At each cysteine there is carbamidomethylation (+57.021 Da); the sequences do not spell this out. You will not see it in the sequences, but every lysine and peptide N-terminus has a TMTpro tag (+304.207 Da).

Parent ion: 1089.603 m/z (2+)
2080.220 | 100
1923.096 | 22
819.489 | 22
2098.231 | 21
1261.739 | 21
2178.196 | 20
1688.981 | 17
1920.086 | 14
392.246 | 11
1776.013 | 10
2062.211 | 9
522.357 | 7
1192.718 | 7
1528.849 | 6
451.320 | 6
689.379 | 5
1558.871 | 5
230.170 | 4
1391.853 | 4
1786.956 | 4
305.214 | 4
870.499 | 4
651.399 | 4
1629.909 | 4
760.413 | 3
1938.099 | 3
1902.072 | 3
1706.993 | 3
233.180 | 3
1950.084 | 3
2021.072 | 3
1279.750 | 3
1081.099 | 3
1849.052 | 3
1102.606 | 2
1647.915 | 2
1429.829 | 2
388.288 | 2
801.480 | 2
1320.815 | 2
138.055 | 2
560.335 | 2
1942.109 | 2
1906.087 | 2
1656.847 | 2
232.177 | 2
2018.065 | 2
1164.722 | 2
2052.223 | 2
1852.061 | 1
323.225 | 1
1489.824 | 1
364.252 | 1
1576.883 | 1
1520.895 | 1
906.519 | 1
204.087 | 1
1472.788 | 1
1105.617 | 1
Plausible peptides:
- SPAEAKS(+79.97)PAEAK [0.99]
Modified residues: phosphorylation on S7; Calculated mass: 2177.1915 Da; Bond coverage: 9 of 11; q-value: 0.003; Source protein: Neurofilament heavy polypeptide (Nefh, P16884); Organism: Rattus norvegicus
Marked peaks:
tag ion	305.214
a1+	364.252
b1+	392.246
y1+	451.320
y2+	522.357
b3+	560.335
y3+	651.399
b4+	689.379
b5+	760.413
y5-H2O+	801.480
y5+	819.489
prec-NH3++	1081.099
a6+	1164.722
b6+	1192.718
b7-H3PO4+	1261.739
y7-H3PO4+	1320.815
y8-H3PO4+	1391.853
b9-H3PO4+	1429.829
y8-NH3+	1472.788
y8+	1489.824
y9-H3PO4+	1520.895
b10-H3PO4+	1558.871
b11-H3PO4+	1629.909
b10+	1656.847
y11-H3PO4+	1688.981
y11+	1786.956
prec+	2178.196

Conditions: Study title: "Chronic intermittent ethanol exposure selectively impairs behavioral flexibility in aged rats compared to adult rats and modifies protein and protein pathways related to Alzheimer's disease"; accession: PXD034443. The origin of the sample is Rattus norvegicus. Conditions of this sample: material: hippocampus; time: aged (70 weeks old at start); tmt mix: ethanol gavage and water gavage rats; fraction: 21. The peptides come from proteins digested with trypsin. Which instrument? Q Exactive HF.